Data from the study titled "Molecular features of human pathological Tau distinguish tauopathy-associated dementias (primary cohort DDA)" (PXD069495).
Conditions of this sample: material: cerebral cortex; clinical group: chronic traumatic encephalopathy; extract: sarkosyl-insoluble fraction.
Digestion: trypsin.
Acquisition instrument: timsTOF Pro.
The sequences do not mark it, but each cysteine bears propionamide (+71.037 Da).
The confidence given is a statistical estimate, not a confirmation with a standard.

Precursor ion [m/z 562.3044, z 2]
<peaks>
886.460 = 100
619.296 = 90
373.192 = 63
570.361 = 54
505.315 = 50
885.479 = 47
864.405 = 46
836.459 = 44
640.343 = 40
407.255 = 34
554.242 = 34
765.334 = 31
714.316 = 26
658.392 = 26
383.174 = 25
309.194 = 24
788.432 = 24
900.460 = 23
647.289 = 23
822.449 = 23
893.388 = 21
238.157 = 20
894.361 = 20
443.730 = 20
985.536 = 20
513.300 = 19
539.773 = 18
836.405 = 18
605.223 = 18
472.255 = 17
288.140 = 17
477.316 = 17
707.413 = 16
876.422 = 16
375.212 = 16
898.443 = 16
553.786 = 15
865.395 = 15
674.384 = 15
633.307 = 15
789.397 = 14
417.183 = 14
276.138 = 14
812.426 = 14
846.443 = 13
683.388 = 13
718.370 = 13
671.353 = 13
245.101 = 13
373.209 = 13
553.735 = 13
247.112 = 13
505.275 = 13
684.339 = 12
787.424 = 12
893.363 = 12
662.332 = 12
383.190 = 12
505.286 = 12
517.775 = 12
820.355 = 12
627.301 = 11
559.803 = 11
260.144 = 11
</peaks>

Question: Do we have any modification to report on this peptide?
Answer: No, there is none to report.

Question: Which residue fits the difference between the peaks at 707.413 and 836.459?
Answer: The peaks are 129.046 apart, matching glutamate (E) with residue mass 129.043.

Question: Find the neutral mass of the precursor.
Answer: The calculation (m/z − 1.00728) × 2 returns 1122.594 Da.

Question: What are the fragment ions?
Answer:
| m/z | ion |
|---|---|
| 570.361 | y5 |
| 707.413 | y6 +H |
| 836.459 | y7 +E |
| 288.140 | b2 +CL |
| 417.183 | b3 +E |
| 554.242 | b4 +H |
| 765.334 | b6 +PN |
| 383.174 | b6(2+) |
| 864.405 | b7 +V |
| 260.144 | a2 |
| 836.405 | a7 |
| 553.786 | parent-NH3(2+) |

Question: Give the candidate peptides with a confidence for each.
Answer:
1. CLEHPNVLK 0.98

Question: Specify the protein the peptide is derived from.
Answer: LIM domain kinase 1 (LIMK1, P53667), residues 390 to 398.

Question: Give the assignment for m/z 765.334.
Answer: m/z 765.334 = b6; the first 6 residues (CLEHPN), charge 1+.

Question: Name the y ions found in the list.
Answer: y5, y6 and y7.

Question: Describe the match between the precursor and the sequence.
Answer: Calculation gives m/z 562.3001, hence an error of +7.7 ppm.